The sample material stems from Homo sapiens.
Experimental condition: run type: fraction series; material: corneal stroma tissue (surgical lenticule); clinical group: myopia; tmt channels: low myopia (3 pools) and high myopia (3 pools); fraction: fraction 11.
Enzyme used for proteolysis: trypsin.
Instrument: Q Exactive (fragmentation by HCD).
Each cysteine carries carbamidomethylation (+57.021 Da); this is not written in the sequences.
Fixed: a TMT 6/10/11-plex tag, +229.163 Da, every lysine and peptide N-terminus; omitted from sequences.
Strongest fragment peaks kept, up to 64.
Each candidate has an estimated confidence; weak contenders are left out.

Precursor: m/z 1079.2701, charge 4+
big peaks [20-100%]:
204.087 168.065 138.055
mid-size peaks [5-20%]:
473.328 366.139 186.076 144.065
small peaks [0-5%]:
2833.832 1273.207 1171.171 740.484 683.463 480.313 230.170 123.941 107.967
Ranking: unknown
Precursor neutral mass: 4313.051 Da